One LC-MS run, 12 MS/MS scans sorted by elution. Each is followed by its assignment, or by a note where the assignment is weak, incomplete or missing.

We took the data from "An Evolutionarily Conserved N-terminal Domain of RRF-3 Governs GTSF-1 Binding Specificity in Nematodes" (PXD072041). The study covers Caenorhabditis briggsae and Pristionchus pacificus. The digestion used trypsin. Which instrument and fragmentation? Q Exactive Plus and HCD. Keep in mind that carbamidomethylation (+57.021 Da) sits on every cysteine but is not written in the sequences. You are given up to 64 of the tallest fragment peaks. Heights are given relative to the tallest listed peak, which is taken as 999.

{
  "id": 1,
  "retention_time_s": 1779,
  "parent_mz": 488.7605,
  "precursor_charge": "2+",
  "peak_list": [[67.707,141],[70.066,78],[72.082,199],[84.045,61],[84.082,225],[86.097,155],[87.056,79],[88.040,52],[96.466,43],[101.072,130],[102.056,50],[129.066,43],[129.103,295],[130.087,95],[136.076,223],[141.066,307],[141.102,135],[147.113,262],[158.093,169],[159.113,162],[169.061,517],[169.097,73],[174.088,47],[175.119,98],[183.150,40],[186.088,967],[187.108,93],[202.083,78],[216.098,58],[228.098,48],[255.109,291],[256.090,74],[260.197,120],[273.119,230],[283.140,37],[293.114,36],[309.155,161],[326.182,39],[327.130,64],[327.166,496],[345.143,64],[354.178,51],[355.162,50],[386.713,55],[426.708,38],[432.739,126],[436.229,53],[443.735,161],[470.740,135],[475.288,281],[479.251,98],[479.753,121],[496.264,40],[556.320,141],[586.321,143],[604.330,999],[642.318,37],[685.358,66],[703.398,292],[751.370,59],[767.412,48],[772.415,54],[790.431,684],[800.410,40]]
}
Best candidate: ANSVESQLK selected as M+1 (confident)
Peak labels: imm. V 72.082, imm. E-H2O 84.045, imm. K-NH3 84.082, imm. L/I 86.097, imm. N 87.056, imm. Q 101.072, imm. E 102.056, y1-H2O 129.103, y1-NH3 130.087, y1 147.113, a2 158.093, int(SV-CO) 159.113, b2-NH3 169.061, int(SV-H2O) 169.097, int(NS-CO) 174.088, b2 186.088, int(SV) 187.108, int(NS) 202.083, int(SQ) 216.098, b3-H2O 255.109, b3-NH3 256.090, y2 260.197, b3 273.119, int(ESQ-H2O) 327.130, int(ESQ) 345.143, b4-H2O 354.178, b4-NH3 355.162, y7-H2O^2 386.713, y8-H2O^2 443.735, y4 475.288, prec-H2O^2 479.251, prec-H2O^2+i 479.753, y5-H2O 586.321, y5 604.330, y6 703.398, y7-H2O 772.415, y7 790.431

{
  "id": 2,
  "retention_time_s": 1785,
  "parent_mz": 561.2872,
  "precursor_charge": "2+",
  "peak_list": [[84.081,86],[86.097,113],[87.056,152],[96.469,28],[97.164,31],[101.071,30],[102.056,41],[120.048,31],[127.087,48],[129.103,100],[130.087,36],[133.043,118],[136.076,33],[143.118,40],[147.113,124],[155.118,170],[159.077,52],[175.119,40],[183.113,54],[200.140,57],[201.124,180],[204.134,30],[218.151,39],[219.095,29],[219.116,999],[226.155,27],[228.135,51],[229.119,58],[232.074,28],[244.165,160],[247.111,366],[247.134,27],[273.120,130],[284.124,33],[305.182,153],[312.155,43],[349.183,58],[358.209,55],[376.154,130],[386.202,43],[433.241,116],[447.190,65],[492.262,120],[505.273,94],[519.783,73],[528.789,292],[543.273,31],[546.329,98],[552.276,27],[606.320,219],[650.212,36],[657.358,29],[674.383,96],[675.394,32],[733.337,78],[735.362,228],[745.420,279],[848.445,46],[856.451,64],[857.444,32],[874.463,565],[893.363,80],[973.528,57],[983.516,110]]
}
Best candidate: M[Oxidation]VEAQIQSAK selected as M+1 (confident)
Peak labels: imm. K-NH3 84.081, imm. L/I 86.097, imm. Q 101.071, imm. E 102.056, a1 120.048, y1-H2O 129.103, y1-NH3 130.087, y1 147.113, int(SA) 159.077, b2-CH4SO 183.113, y2-H2O 200.140, y2-NH3 201.124, y2 218.151, a2 219.116, int(VE) 229.119, b2 247.111, y3 305.182, b3-CH4SO 312.155, b3 376.154, y4 433.241, b4 447.190, prec-CH4SO^2 528.789, y5 546.329, prec-NH3^2 552.276, y6-NH3 657.358, y6 674.383, y7 745.420, y8-H2O 856.451, y8-NH3 857.444, y8 874.463, y9 973.528

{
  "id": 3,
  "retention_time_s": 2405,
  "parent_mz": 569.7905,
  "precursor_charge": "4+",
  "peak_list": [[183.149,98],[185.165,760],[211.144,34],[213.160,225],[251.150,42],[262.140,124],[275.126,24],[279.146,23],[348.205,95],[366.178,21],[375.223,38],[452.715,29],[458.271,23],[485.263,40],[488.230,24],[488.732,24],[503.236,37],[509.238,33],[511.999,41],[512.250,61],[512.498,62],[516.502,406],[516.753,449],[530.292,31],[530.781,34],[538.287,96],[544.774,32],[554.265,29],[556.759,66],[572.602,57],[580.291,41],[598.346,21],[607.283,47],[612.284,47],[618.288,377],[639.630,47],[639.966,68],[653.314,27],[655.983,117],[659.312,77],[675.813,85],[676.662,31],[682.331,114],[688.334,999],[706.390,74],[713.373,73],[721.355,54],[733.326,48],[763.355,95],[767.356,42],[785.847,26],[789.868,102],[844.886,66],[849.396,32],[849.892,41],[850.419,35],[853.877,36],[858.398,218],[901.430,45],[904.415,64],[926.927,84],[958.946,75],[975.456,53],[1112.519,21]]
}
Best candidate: IVPLHHLDHTHAHNDYLDK selected as M+1 (confident)
Peak labels: int(PL-CO) 183.149, a2 185.165, int(PL) 211.144, b2 213.160, int(LH) 251.150, y2 262.140, int(HH) 275.126, int(PLH) 348.205, int(HLD) 366.178, y3 375.223, y7^2 452.715, int(PLHH) 485.263, y8^2 488.230, y8^2+i 488.732, int(HHLD) 503.236, y17^4 516.502, y17^4+i 516.753, y4 538.287, y9^2 556.759, y14^3 572.602, int(PLHHL) 598.346, y10^2 607.283, y15^3 618.288, y5 653.314, y16^3 655.983, y11^2 675.813, y17^3 688.334, int(PLHHLD) 713.373, y18^3 721.355, y12^2 733.326, y6 767.356, y13^2 789.868, y14-H2O^2 849.396, y14-NH3^2 849.892, y14^2 858.398, y7 904.415, y15^2 926.927, y8 975.456, y9 1112.519

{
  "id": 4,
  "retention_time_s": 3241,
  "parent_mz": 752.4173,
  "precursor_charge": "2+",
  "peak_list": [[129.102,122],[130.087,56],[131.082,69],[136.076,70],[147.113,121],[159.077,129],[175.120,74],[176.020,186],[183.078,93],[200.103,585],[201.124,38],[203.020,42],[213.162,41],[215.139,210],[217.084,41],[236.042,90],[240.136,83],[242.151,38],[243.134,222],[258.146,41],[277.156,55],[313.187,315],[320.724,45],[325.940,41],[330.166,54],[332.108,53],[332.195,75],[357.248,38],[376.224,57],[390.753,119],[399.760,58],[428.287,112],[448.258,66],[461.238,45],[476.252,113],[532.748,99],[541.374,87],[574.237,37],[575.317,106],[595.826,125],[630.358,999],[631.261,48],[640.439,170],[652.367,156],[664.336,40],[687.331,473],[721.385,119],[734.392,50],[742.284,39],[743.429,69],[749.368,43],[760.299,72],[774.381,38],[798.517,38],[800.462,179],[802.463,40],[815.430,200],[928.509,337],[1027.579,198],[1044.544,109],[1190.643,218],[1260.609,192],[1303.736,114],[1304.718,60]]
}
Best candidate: AQLYVLKPEEGGAK selected as M+1 (confident)
Peak labels: y1-H2O 129.102, y1-NH3 130.087, imm. Y 136.076, y1 147.113, b2-NH3 183.078, b2 200.103, y2-NH3 201.124, int(VL) 213.162, int(QL) 242.151, y3-NH3 258.146, int(LY) 277.156, b3 313.187, y4 332.195, int(LYV) 376.224, a4 448.258, y5 461.238, b4 476.252, b5 575.317, y11^2 595.826, y12^2 652.367, y7 687.331, y8 815.430, y9 928.509, y10 1027.579, y11 1190.643, y12 1303.736

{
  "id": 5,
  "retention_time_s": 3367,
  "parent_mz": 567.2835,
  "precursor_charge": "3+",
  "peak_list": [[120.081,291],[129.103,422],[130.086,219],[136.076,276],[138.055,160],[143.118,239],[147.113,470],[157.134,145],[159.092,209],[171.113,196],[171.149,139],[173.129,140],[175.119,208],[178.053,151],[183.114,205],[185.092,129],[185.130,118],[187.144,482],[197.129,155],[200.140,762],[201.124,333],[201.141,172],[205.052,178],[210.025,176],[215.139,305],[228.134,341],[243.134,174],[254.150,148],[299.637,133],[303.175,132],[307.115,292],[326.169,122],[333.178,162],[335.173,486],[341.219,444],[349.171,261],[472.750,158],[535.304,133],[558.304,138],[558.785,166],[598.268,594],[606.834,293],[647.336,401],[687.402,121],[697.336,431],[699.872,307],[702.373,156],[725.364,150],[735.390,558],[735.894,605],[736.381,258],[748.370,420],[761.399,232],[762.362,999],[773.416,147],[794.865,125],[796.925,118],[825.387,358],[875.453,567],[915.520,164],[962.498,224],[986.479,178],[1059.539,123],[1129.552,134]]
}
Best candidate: AHIM[Oxidation]EVQLN[Deamidated]GGSIADK (tentative)
Peak labels: y1-H2O 129.103, y1-NH3 130.086, y1 147.113, b5^2 299.637, y3 333.178, int(VQL) 341.219, b6^2 349.171, b5 598.268, y7 647.336, b6 697.336, b7-CH4SO 761.399, y8 762.362, b7 825.387, y9 875.453, y10-NH3 986.479

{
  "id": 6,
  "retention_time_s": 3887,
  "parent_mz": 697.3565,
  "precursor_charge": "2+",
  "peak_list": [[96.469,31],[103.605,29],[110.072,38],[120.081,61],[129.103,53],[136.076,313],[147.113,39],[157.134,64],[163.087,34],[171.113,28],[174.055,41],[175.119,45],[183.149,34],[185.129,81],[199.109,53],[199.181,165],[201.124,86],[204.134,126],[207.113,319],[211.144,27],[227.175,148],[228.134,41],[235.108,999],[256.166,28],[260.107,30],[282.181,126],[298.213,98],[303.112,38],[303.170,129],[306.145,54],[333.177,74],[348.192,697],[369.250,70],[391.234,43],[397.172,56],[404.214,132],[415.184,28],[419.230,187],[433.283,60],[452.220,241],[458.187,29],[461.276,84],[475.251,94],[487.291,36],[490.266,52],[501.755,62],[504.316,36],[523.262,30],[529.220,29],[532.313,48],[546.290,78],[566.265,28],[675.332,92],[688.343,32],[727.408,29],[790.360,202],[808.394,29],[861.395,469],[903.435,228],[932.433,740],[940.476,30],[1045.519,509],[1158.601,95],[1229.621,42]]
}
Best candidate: YAILAADEAAAEGK selected as M+1 (confident)
Peak labels: y1-H2O 129.103, imm. Y 136.076, y1 147.113, int(AI-CO) 157.134, int(AI) 185.129, int(IL-CO) 199.181, y2 204.134, a2 207.113, int(IL) 227.175, b2 235.108, int(LAA) 256.166, int(AIL) 298.213, y3 333.177, b3 348.192, int(AILA) 369.250, y4 404.214, a4 433.283, b4 461.276, y5 475.251, a5 504.316, y11^2 523.262, b5 532.313, y6 546.290, y7 675.332, prec-NH3^2 688.343, y8 790.360, y9 861.395, y10 932.433, y11 1045.519, y12 1158.601

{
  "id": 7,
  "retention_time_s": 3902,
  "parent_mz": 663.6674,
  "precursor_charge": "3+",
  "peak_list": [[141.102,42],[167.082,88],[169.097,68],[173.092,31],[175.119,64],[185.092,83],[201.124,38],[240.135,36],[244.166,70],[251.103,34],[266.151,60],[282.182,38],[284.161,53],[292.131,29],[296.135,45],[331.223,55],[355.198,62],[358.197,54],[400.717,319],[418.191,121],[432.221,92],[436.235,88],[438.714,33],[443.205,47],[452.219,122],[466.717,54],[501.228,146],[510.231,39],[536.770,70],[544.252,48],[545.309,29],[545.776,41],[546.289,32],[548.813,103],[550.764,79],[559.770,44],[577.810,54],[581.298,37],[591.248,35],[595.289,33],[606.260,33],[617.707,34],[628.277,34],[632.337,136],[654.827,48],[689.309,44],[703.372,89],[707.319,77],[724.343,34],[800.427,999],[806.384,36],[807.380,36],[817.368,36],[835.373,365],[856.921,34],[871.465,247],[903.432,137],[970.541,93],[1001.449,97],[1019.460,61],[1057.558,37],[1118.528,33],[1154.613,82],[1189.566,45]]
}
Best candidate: ASHFTYQPSVAPASLGAER (confident)
Peak labels: int(AP-CO) 141.102, int(PS-H2O) 167.082, int(AP) 169.097, y1 175.119, int(PS) 185.092, int(SL) 201.124, int(APA) 240.135, int(PSV-H2O) 266.151, int(PSV) 284.161, int(YQ) 292.131, b3 296.135, int(PSVA) 355.198, y8^2 400.717, b7^2 418.191, y4 432.221, y9^2 436.235, b4 443.205, b8^2 466.717, b9-H2O^2 501.228, b9^2 510.231, b5 544.252, y5 545.309, b10-H2O^2 550.764, b10^2 559.770, y12^2 577.810, b11^2 595.289, y6 632.337, b6-H2O 689.309, y7 703.372, b6 707.319, y8 800.427, a7 807.380, b7-H2O 817.368, b7 835.373, y9 871.465, y10 970.541, b9-H2O 1001.449, b9 1019.460, y11 1057.558, b10 1118.528, y12 1154.613, b11 1189.566

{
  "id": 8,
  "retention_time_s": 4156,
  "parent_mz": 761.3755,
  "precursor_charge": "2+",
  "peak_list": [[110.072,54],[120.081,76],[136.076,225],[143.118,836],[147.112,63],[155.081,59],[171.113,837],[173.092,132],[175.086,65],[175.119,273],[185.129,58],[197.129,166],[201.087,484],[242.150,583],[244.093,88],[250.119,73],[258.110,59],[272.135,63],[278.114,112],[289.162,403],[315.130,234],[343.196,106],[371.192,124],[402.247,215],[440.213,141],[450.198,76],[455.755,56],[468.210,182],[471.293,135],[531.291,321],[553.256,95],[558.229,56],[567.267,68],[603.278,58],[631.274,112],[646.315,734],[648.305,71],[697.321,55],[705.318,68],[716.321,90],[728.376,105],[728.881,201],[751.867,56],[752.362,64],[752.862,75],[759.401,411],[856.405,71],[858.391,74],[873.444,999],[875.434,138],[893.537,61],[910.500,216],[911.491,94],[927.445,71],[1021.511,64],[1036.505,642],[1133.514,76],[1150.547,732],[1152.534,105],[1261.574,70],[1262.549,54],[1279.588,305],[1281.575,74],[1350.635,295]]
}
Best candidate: GIAENYNLDEINR selected as M+1 (confident)
Peak labels: imm. Y 136.076, a2 143.118, b2 171.113, int(AE-CO) 173.092, y1 175.119, int(IA) 185.129, int(AE) 201.087, b3 242.150, int(EN) 244.093, int(NY-CO) 250.119, y2-NH3 272.135, int(NY) 278.114, y2 289.162, int(AEN) 315.130, a4 343.196, b4 371.192, y3 402.247, b5-NH3 468.210, y4 531.291, y9-NH3^2 567.267, b6-NH3 631.274, y5 646.315, b6 648.305, prec-H2O^2 751.867, prec-NH3^2 752.362, prec-NH3^2+i 752.862, y6 759.401, b8-NH3 858.391, y7 873.444, b8 875.434, y8 1036.505, y9-NH3 1133.514, y9 1150.547, y10-H2O 1261.574, y10 1279.588, y11 1350.635

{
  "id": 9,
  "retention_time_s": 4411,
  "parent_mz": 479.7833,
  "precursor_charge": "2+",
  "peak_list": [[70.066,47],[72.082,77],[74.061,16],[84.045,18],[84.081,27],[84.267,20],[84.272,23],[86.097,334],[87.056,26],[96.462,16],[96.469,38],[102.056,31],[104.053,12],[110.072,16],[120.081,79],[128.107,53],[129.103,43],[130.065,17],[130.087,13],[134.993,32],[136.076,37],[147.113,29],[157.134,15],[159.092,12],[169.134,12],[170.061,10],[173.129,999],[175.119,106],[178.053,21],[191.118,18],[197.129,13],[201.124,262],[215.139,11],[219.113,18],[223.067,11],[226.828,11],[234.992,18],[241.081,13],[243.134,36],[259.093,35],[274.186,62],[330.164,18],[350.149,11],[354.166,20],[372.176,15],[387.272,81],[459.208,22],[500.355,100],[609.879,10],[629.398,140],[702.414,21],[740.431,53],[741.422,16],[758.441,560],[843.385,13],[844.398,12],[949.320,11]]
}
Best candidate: SIEEILVR (confident)
Peak labels: imm. V 72.082, imm. E-H2O 84.045, imm. L/I 86.097, imm. E 102.056, a2 173.129, y1 175.119, b2 201.124, int(IE-CO) 215.139, int(EE-H2O) 241.081, int(IE) 243.134, int(EE) 259.093, y2 274.186, b3 330.164, int(IEE-H2O) 354.166, int(IEE) 372.176, y3 387.272, b4 459.208, y4 500.355, y5 629.398, y6-H2O 740.431, y6-NH3 741.422, y6 758.441

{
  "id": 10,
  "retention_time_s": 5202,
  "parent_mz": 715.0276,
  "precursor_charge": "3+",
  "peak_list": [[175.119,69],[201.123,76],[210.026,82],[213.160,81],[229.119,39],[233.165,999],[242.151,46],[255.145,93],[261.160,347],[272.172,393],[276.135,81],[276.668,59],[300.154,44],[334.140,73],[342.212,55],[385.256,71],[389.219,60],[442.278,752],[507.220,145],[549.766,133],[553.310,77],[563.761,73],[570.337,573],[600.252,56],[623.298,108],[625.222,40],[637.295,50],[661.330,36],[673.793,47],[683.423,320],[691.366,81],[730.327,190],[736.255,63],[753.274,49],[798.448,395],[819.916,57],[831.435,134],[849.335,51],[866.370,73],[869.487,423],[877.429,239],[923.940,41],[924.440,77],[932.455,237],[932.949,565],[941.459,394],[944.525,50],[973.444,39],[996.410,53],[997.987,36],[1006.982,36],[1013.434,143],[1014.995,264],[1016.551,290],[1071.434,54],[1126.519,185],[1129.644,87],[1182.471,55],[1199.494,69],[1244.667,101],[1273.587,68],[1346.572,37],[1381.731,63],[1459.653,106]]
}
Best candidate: LFQDEQHDLFADLQGLPR selected as M+1 (confident)
Peak labels: y1 175.119, int(DL-CO) 201.123, int(DL) 229.119, a2 233.165, int(LQ) 242.151, y2-NH3 255.145, b2 261.160, y2 272.172, int(FQ) 276.135, int(ADL) 300.154, int(FAD) 334.140, y6^2 342.212, y3 385.256, b3 389.219, y4 442.278, b8^2 507.220, y5-NH3 553.310, b9^2 563.761, y5 570.337, b10^2 637.295, y6 683.423, y12^2 691.366, b12^2 730.327, y7 798.448, y14^2 819.916, y8 869.487, y15^2 877.429, y16-H2O^2 932.455, y16-NH3^2 932.949, y16^2 941.459, b8-NH3 996.410, b8 1013.434, y17^2 1014.995, y9 1016.551, b9 1126.519, y10 1129.644, y11 1244.667, b10 1273.587, y12 1381.731, b12 1459.653

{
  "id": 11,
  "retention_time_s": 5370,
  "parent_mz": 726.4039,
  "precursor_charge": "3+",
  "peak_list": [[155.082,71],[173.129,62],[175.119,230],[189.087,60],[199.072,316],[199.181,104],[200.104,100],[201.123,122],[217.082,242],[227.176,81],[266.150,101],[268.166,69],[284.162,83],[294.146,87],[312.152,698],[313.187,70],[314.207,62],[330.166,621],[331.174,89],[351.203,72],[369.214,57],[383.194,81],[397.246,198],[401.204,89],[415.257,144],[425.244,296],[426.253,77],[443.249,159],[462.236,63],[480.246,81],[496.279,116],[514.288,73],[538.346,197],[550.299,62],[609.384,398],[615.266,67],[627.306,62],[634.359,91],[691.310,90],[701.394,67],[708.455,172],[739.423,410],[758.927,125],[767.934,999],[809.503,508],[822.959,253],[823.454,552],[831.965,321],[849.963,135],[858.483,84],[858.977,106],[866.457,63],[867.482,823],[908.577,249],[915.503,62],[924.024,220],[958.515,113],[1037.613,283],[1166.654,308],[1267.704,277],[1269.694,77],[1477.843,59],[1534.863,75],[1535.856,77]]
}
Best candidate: ESLIAQGPLTEEVTVALLHR selected as M+1 (confident)
Peak labels: int(GP) 155.082, int(SL-CO) 173.129, y1 175.119, a2 189.087, b2-H2O 199.072, int(LI-CO) 199.181, int(AQ) 200.104, int(SL) 201.123, b2 217.082, int(LI) 227.176, int(GPL) 268.166, b3-H2O 312.152, int(IAQ) 313.187, int(SLI) 314.207, b3 330.166, int(GPLT) 369.214, a4 415.257, b4-H2O 425.244, b4 443.249, b5-H2O 496.279, b5 514.288, y4 538.346, y5 609.384, y11^2 634.359, y6 708.455, y13^2 739.423, y14-H2O^2 758.927, y14^2 767.934, y7 809.503, y15-H2O^2 822.959, y15-NH3^2 823.454, y15^2 831.965, y16-H2O^2 858.483, y16-NH3^2 858.977, y16^2 867.482, y8 908.577, y17-NH3^2 915.503, y17^2 924.024, y9 1037.613, y10 1166.654, y11 1267.704, y13 1477.843, y14 1534.863, y14+i 1535.856

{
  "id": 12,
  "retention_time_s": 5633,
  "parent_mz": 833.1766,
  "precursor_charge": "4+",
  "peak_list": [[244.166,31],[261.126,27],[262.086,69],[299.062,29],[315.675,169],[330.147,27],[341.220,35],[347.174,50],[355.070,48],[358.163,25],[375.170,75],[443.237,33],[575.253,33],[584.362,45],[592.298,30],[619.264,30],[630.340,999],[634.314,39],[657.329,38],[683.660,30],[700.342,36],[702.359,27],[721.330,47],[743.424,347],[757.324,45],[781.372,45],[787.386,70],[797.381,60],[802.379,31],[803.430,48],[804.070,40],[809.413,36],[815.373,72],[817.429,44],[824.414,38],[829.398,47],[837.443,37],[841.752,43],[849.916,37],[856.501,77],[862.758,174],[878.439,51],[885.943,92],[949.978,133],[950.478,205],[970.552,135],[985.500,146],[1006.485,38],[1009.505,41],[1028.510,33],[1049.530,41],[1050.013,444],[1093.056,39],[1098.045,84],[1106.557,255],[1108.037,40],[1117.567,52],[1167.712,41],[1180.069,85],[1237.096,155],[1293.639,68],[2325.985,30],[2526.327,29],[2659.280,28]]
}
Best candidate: TVGLVHETTGYFSHQIQAEIM[Oxidation]NLLPQMVR selected as M+1 (fairly confident)
Peak labels: int(IM[Oxidation]) 261.126, int(M[Oxidation]N) 262.086, y5^2 315.675, int(NLL) 341.220, int(IM[Oxidation]N) 375.170, y5 630.340, b18^3 657.329, b19^3 700.342, y6 743.424, b15^2 829.398, b8 837.443, y7 856.501, b23^3 862.758, b16^2 885.943, b17^2 949.978, b17^2+i 950.478, y8 970.552, b18^2 985.500, b19^2 1050.013, b20-NH3^2 1098.045, b20^2 1106.557, b21^2 1180.069, b22^2 1237.096, b23^2 1293.639